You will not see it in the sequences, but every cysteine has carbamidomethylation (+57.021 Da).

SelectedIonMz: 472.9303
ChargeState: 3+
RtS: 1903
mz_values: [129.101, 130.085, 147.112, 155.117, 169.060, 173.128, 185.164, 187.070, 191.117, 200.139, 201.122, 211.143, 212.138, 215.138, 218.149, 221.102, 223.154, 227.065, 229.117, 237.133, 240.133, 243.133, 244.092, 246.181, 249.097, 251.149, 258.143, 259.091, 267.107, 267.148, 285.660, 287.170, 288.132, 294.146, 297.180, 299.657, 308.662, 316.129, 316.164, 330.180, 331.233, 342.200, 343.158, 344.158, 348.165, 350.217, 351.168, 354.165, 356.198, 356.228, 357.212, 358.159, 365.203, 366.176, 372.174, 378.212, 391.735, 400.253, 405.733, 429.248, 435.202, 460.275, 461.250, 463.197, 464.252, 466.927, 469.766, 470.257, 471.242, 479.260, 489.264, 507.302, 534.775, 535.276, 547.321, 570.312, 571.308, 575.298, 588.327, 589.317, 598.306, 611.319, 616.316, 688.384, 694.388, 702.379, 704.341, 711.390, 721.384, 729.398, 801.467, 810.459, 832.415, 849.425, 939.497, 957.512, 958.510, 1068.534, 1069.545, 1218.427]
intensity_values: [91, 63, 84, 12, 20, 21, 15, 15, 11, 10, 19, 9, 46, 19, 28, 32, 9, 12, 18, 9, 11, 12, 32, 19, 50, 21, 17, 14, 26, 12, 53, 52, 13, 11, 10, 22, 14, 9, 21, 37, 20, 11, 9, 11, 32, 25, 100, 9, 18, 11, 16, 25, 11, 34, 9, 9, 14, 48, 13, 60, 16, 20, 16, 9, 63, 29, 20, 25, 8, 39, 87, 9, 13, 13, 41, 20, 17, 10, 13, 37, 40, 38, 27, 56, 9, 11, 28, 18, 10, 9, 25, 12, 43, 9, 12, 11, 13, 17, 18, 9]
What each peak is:
147.112  y1
218.149  y2
331.233  y3
460.275  y4
589.317  y5
688.384  y6
801.467  y7
469.766  y8^2
267.107  b2
366.176  b3
479.260  b4
240.133  b4^2
616.316  b5
308.662  b5^2
729.398  b6
365.203  b6^2
957.512  b8
129.101  y1-18
130.085  y1-17
200.139  y2-18
201.122  y2-17
571.308  y5-18
249.097  b2-18
348.165  b3-18
461.250  b4-18
598.306  b5-18
299.657  b5-18^2
711.390  b6-18
356.198  b6-18^2
810.459  b7-18
405.733  b7-18^2
939.497  b8-18
470.257  b8-18^2
1068.534  b9-18
534.775  b9-18^2
466.927  precursor-18^3
342.200  internal-LVE
350.217  internal-HVL
354.165  internal-EEL-18
358.159  internal-VEE
372.174  internal-EEL
471.242  internal-LVEE
535.276  b9-18^2 13C
958.510  b8 13C
1069.545  b9-18 13C
Candidates, best first:
1. EHVLHLVEELAK (confidence 0.99)
Formula: C64H105N17O19; Cleavages seen: 10 of 11; Protein: Hypothetical lipoprotein (Fjoh_2036, A5FIA1); Residues: 138-149; Species: Flavobacterium johnsoniae

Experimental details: Taxonomy: Flavobacterium johnsoniae UW101. Recorded for this sample: strain: UW101; material: soluble fraction; extract: SDS-PAGE gel bands, trypsin digest. The protein sample was treated with trypsin for digestion. The peptides were measured on Orbitrap Fusion Lumos.